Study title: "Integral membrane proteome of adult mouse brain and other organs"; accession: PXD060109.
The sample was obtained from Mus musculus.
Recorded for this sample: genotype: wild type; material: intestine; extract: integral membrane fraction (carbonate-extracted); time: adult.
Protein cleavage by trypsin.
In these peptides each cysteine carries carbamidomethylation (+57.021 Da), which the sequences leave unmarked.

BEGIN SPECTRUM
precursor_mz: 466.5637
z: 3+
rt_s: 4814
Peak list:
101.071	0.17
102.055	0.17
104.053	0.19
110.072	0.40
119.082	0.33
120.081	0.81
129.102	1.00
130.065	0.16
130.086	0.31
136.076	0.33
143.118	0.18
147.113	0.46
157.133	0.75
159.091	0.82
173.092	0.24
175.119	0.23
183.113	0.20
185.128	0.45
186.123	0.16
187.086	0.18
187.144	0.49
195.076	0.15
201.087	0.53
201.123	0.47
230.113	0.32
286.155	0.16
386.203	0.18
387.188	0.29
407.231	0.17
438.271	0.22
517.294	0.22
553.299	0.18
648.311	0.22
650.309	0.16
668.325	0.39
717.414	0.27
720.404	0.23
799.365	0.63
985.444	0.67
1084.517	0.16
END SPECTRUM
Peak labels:
- 102.055: imm. E
- 104.053: imm. M
- 129.102: y1-H2O
- 130.086: y1-NH3
- 136.076: imm. Y
- 147.113: y1
- 157.133: a2
- 159.091: imm. W
- 173.092: internal AE-CO
- 185.128: b2
- 201.087: internal AE
- 286.155: internal VW
- 438.271: y3
- 553.299: y4
- 650.309: y5-H2O
- 668.325: y5
- 799.365: y6
- 985.444: y7
- 1084.517: y8
Best match: LAEVWMDDYKK
Confidence: 99%
Modified residues: none
Monoisotopic mass: 1396.6697 Da
Precursor error: -0.3 ppm
Matched intensity: 57%
Cleavages seen: 8 of 10
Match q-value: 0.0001
Source protein: Polypeptide N-acetylgalactosaminyltransferase 6 (Galnt6, Q8C7U7)
Taxon: Mus musculus